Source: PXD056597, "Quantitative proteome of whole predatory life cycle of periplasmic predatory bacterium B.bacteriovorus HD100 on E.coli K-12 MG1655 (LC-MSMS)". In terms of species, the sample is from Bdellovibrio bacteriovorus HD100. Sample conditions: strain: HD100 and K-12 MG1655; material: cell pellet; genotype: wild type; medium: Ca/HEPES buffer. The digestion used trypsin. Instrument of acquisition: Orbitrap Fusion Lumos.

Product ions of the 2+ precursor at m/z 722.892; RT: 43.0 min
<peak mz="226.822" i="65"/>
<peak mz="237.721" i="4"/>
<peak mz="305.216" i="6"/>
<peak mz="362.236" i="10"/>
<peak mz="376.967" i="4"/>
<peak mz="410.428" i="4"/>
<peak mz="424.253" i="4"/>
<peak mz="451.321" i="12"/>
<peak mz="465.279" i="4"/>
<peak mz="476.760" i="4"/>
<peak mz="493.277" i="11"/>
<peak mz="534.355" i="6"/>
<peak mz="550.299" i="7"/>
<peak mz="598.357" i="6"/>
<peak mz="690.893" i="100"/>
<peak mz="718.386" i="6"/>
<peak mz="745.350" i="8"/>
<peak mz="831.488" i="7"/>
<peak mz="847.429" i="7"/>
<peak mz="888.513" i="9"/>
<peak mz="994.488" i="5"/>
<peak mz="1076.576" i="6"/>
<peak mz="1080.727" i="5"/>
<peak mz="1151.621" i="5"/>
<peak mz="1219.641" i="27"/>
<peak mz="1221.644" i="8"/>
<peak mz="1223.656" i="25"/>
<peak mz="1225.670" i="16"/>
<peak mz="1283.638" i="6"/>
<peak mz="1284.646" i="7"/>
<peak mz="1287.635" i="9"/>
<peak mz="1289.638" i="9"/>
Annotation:
precursor-64(2+): 690.893
y1: 451.321
b2: 493.277
b1: 362.236
y6-64: 888.513
b3: 550.299
b6: 847.429
y5-64: 831.488
y2: 598.357
whole tag: 305.216
y2-64: 534.355
b5: 718.386
a2: 465.279
y6(2+): 476.760
Sequences that fit: {"[TMTpro]-GMGPAEM[Oxidation]K[TMTpro]": "99%"}
PTMs: a TMTpro tag on the N-terminus, oxidation on M7 and a TMTpro tag on K8
Share of listed intensity explained: 47%
Protein match: Serine hydroxymethyltransferase (glyA, Q6MLK1)